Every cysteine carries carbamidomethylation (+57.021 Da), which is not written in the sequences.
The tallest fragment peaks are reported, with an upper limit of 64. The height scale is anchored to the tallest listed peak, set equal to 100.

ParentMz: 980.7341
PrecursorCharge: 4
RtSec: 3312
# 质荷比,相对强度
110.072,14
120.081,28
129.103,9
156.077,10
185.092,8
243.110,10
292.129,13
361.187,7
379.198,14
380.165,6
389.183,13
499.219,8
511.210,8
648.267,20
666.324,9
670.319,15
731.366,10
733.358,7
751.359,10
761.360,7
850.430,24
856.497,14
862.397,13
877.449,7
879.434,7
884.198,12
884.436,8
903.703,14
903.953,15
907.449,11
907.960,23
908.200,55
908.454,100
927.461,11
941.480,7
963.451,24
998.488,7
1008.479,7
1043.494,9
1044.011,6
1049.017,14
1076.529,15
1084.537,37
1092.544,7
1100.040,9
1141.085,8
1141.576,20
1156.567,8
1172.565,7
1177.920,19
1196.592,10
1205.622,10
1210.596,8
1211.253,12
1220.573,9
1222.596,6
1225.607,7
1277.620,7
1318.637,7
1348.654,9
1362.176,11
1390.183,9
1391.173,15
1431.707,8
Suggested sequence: SGFPPPSPSTSVGPSEQIATDQHAILNQLTTIHMHSH
Confidence: near certain
Runners-up: none
Calculated monoisotopic mass: 3918.8959 Da
Precursor mass error: +2.9 ppm
Share of listed intensity explained: 39%
Bonds covered: 19 of 36
From protein: Heat shock transcription factor, Y-linked (HSFY1, Q96LI6)
Taxon: Homo sapiens
Precursor neutral mass: 3918.907 Da
Assignments:
m/z 156.08: y1+
m/z 243.11: y2+
m/z 380.17: y3+
m/z 511.21: y4+
m/z 648.27: y5+
m/z 761.36: y6+
m/z 862.40: y7+
m/z 963.45: y8+
m/z 1076.53: y9+
m/z 1318.64: y11+
m/z 1431.71: y12+
m/z 998.49: y17++
m/z 1049.02: y18++
m/z 1084.54: y19++
m/z 1141.09: y20++
m/z 1390.18: y25++
m/z 1177.92: y33+++
m/z 292.13: b3+
m/z 389.18: b4+
m/z 670.32: b7+
m/z 1196.59: y21-NH3++
m/z 1277.62: b14-H2O+
m/z 361.19: a4+
m/z 379.20: internal PPPS
m/z 110.07: imm. H
m/z 120.08: imm. F

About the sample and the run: This sample is of Homo sapiens origin. Fragmentation | HCD.